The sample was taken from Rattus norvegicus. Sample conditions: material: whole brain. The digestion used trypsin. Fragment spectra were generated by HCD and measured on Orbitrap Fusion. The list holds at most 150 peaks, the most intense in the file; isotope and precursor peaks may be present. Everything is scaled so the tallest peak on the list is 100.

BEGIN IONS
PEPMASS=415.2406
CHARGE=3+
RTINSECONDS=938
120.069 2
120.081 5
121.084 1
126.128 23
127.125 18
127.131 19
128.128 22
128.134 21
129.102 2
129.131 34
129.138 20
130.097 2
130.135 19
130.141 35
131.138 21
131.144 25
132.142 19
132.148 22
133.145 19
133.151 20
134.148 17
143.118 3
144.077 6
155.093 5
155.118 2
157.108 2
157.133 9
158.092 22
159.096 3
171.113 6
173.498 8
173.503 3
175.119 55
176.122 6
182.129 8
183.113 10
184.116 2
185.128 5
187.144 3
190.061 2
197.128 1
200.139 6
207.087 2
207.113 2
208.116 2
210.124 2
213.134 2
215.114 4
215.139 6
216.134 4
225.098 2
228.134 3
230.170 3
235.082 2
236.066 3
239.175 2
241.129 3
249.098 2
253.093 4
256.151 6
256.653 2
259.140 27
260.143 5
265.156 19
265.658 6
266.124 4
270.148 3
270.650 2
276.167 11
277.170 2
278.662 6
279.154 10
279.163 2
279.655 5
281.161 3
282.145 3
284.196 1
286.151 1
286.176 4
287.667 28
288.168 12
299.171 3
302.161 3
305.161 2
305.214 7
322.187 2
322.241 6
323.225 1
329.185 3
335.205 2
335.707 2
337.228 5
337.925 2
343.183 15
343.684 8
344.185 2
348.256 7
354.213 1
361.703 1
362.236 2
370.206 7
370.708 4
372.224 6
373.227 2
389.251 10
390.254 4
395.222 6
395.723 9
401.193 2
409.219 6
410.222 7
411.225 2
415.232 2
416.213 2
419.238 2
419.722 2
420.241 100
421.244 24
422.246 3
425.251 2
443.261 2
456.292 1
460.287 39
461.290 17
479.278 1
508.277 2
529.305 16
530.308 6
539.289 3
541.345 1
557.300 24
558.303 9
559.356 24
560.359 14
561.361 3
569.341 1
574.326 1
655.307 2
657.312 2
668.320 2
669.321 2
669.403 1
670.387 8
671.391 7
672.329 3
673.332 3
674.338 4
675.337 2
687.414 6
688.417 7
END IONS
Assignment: [TMTpro]-DHQVALTR 99%
Formula: C47[13C]7H91N15[15N]2O16; Explained intensity: 75%; Bonds covered: 7 of 7
Interpreted peaks:
175.119	y1
276.167	y2
389.251	y3
460.287	y4
559.356	y5
687.414	y6
420.241	b1
557.300	b2
279.154	b2²⁺
343.183	b3²⁺
157.108	y1-H2O
158.092	y1-NH3
259.140	y2-NH3
372.224	y3-NH3
443.261	y4-NH3
541.345	y5-H2O
669.403	y6-H2O
670.387	y6-NH3
335.205	y6-H2O²⁺
539.289	b2-H2O
270.148	b2-H2O²⁺
419.722	b5-NH3²⁺
529.305	a2
143.118	internal-VA-CO
157.133	internal-AL-CO
171.113	internal-VA
185.128	internal-AL
187.144	internal-LT-CO
197.128	internal-LT-H2O
200.139	internal-QV-CO
215.139	internal-LT
228.134	internal-QV
266.124	internal-HQ
284.196	internal-VAL
286.176	internal-ALT
299.171	internal-QVA
305.214	cleaved tag
126.128	reporter ion
127.125	reporter ion
127.131	reporter ion
128.128	reporter ion
128.134	reporter ion
129.131	reporter ion
129.138	reporter ion
130.135	reporter ion
130.141	reporter ion
131.138	reporter ion
131.144	reporter ion
132.142	reporter ion
132.148	reporter ion
133.145	reporter ion
133.151	reporter ion
134.148	reporter ion
159.096	y1-NH3 13C
176.122	y1 13C
260.143	y2-NH3 13C
277.170	y2 13C
279.655	b2²⁺ 13C
343.684	b3²⁺ 13C
344.185	b3²⁺ 13C2
373.227	y3-NH3 13C
390.254	y3 13C
421.244	b1 13C
422.246	b1 13C2
461.290	y4 13C
530.308	a2 13C
558.303	b2 13C
560.359	y5 13C
561.361	y5 13C2
671.391	y6-NH3 13C